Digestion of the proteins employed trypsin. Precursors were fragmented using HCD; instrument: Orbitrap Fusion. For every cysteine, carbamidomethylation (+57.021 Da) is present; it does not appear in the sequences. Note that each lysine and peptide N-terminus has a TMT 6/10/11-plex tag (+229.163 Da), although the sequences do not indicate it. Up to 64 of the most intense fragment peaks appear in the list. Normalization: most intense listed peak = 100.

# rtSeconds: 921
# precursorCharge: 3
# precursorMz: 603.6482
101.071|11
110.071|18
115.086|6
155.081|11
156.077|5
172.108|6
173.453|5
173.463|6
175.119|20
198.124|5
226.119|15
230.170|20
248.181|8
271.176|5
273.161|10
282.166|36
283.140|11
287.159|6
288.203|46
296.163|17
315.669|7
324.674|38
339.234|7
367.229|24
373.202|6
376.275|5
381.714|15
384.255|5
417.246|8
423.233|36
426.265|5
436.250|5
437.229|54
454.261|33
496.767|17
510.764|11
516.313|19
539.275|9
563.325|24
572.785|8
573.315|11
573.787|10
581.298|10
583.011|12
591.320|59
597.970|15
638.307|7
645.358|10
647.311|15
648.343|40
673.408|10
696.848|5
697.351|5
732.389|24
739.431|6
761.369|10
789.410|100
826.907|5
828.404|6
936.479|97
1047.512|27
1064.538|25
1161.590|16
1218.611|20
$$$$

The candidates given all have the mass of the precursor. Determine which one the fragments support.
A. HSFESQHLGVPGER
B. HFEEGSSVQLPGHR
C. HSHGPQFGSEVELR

It's C: HSHGPQFGSEVELR. Ion matches (b and y): 4 for A, 2 for B and 25 for C.

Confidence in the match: very strong
Labelled peaks: Imm-Q = 101.071, Imm-H = 110.071, internal GP = 155.081, y1 = 175.119, internal PQ-28 = 198.124, internal PQ = 226.119, intact tag = 230.170, y2-17 = 271.176, internal GPQ = 283.140, b3-18^2 = 287.159, y2 = 288.203, b3^2 = 296.163, b4-18^2 = 315.669, b4^2 = 324.674, a1 = 339.234, b1 = 367.229, b5^2 = 373.202, y3 = 417.246, a2 = 426.265, b2-18 = 436.250, b6^2 = 437.229, b2 = 454.261, b7^2 = 510.764, y4 = 516.313, b8^2 = 539.275, a3 = 563.325, y10-17^2 = 572.785, b3-18 = 573.315, b9-18^2 = 573.787, y10^2 = 581.298, b3 = 591.320, p-17^3 = 597.970, b10-18^2 = 638.307, y5 = 645.358, b10^2 = 647.311, b4 = 648.343, b11^2 = 696.848, b11^2 13C = 697.351, y6 = 732.389, b12^2 = 761.369, y7 = 789.410, y8 = 936.479, y9-17 = 1047.512, y9 = 1064.538, y10 = 1161.590, y11 = 1218.611